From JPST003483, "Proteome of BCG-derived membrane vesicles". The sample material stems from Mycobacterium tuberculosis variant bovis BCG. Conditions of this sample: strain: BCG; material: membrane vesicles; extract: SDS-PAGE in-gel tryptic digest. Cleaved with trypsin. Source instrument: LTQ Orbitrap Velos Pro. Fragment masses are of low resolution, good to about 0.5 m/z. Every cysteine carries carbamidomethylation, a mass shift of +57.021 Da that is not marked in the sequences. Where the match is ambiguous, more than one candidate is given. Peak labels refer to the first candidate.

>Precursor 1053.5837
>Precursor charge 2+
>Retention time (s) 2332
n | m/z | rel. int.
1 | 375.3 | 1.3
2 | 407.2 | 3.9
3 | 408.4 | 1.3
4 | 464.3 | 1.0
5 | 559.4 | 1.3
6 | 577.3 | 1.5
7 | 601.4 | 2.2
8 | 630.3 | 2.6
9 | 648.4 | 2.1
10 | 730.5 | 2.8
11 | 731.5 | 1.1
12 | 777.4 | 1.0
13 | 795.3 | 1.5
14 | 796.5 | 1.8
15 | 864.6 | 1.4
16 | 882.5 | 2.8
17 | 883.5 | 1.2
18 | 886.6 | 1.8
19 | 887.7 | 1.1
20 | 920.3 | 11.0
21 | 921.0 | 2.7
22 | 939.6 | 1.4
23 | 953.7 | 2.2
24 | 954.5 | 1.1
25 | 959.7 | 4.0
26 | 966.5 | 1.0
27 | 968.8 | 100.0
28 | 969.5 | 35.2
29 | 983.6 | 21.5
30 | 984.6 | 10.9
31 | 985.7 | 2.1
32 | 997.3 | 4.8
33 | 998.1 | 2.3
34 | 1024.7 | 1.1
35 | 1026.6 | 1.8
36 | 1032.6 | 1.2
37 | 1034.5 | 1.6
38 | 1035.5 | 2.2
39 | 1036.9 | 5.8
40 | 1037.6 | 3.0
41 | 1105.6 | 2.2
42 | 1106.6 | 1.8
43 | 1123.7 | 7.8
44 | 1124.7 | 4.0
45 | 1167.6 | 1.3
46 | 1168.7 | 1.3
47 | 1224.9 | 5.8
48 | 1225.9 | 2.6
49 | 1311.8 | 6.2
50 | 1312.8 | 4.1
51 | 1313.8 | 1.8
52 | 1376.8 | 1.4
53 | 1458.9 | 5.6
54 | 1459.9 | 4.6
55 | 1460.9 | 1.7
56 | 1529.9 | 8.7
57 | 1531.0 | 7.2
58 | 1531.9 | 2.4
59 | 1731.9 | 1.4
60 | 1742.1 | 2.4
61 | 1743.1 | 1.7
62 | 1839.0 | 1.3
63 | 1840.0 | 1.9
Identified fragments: 375.3 (y3), 601.4 (y5), 630.3 (b7-H2O), 648.4 (b7), 730.5 (y6), 731.5 (y6 M+1), 777.4 (b8-H2O), 882.5 (b9), 883.5 (b9 M+1), 886.6 (y8), 887.7 (y8 M+1), 920.3 (y18++), 939.6 (b10), 959.7 (y19-H2O++), 968.8 (y19++), 983.6 (y9), 984.6 (y9 M+1), 997.3 (y20++), 1034.5 (b11-H2O), 1035.5 (b11-NH3), 1037.6 (y10-NH3), 1105.6 (b12-H2O), 1106.6 (b12-H2O M+1), 1123.7 (b12), 1124.7 (b12 M+1), 1224.9 (y12), 1225.9 (y12 M+1), 1311.8 (y13), 1312.8 (y13 M+1), 1376.8 (b15), 1458.9 (y14), 1459.9 (y14 M+1), 1529.9 (y15), 1531.0 (y15 M+1), 1731.9 (b18), 1742.1 (y17), 1743.1 (y17 M+1)
Putative IDs:
1. LGPPPDAFSGIAPGVEIISIR (near certain)
Calculated monoisotopic mass: 2105.1521 Da | Share of listed intensity explained: 75% | Bond coverage: 14 of 20 | Cleavage: one end was not made by the enzyme | Order not shown by the fragments: P5-D6, I11-A12, G14-V15, S19-R21